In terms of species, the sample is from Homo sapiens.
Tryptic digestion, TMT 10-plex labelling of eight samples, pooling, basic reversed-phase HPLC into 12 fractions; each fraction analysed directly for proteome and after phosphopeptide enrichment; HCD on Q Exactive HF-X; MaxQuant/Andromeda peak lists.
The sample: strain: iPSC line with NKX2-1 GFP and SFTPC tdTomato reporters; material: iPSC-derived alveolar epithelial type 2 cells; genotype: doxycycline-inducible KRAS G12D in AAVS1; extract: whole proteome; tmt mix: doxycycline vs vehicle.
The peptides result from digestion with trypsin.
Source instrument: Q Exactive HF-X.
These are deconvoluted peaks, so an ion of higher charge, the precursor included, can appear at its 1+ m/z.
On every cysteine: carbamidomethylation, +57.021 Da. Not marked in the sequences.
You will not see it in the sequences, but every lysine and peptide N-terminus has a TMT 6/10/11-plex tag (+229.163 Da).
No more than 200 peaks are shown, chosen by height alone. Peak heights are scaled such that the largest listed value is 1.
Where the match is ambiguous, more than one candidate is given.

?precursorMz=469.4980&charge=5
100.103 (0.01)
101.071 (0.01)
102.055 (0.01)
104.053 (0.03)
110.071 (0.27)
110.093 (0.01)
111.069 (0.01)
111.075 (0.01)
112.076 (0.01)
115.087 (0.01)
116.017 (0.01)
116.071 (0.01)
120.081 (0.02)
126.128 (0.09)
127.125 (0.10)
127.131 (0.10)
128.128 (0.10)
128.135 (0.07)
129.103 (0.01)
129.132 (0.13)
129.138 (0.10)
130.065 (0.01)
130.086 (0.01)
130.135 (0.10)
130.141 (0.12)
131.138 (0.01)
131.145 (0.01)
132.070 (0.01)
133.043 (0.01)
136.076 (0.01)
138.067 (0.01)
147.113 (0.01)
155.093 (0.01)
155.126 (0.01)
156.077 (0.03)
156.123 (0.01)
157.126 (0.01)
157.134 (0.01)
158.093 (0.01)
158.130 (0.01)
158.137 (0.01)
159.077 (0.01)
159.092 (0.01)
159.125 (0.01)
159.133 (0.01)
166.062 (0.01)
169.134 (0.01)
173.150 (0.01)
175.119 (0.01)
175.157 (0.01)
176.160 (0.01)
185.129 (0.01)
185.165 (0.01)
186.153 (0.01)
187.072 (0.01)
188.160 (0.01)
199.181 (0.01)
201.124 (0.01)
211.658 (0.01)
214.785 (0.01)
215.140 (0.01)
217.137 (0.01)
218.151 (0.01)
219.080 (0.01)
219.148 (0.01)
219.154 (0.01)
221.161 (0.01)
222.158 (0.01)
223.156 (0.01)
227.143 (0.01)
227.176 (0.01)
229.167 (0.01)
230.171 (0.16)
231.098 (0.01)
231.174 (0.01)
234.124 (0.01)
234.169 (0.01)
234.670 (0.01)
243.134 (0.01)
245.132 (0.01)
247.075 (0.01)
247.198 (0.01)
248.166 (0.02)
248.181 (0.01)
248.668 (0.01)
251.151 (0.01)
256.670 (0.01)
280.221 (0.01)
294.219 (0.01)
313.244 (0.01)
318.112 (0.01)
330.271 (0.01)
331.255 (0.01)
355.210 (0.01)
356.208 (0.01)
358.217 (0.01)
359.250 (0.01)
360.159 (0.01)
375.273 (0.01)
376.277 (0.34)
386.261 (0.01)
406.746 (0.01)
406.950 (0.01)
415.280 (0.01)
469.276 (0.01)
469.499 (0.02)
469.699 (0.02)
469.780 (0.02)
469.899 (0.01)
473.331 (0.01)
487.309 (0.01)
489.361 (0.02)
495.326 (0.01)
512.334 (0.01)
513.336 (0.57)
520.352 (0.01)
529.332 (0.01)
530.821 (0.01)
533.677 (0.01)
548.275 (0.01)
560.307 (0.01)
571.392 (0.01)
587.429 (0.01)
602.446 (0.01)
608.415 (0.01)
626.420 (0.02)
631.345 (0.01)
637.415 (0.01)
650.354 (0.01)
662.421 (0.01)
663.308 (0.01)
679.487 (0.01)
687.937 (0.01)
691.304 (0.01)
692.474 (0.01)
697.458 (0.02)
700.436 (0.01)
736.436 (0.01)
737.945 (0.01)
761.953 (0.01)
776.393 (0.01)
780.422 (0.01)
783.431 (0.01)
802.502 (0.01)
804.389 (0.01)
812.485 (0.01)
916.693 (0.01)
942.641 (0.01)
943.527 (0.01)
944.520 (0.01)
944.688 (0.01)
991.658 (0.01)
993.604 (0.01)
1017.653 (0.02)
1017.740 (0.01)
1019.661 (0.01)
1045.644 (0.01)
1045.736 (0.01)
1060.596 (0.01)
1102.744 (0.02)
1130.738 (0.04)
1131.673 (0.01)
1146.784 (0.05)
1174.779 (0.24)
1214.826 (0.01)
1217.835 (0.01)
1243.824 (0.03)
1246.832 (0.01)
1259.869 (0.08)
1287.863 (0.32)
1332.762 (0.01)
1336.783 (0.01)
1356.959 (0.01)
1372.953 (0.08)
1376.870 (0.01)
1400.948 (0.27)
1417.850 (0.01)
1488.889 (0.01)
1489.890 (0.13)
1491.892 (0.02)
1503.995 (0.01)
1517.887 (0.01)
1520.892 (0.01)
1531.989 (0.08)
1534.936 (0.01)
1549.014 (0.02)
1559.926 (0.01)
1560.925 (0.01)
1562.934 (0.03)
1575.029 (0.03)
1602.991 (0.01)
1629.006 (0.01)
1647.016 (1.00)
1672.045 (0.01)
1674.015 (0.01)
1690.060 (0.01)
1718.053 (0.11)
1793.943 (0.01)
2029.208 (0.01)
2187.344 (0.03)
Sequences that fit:
* KKTELIMDAIHK (confident, 99%)
Elemental formula: C95[13C]16H191N21[15N]4O26S
Calculated mass: 2342.4531 Da
Matched intensity: 84%
Protein's organism: Homo sapiens
Ions assigned:
102.055 E immonium
104.053 M immonium
110.071 H immonium
111.075 H immonium iso1
126.128 reporter ion
127.125 reporter ion
127.131 reporter ion
128.128 reporter ion
128.135 reporter ion
129.132 reporter ion
129.138 reporter ion
130.135 reporter ion
130.141 reporter ion
131.138 reporter ion
131.145 reporter ion
157.134 internal AI-CO
158.137 internal AI-CO iso1
159.077 internal DA-CO
185.129 internal AI
187.072 internal DA
199.181 internal LI-CO
215.140 internal EL-CO
217.137 internal IM-CO
219.080 internal MD-CO
223.156 internal IH-CO
227.176 internal LI
230.171 whole tag
231.098 internal TE
231.174 whole tag iso1
243.134 internal EL
245.132 internal IM
247.075 internal MD
251.151 internal IH
294.219 b1²⁺
318.112 internal MDA
358.217 internal LIM
359.250 y1-NH3
360.159 internal IMD
376.277 y1
406.746 y5²⁺
469.499 precursor⁵⁺
469.699 precursor⁵⁺ iso1
469.899 precursor⁵⁺ iso2
495.326 y2-H2O
513.336 y2
587.429 b1
626.420 y3
697.458 y4
812.485 y5
916.693 a2
943.527 y6
944.688 b2
1017.740 a3
1045.736 b3
1146.784 a4
1174.779 b4
1259.869 a5
1287.863 b5
1372.953 a6
1400.948 b6
1503.995 a7
1531.989 b7
1629.006 b8-H2O
1647.016 b8
1690.060 a9
1718.053 b9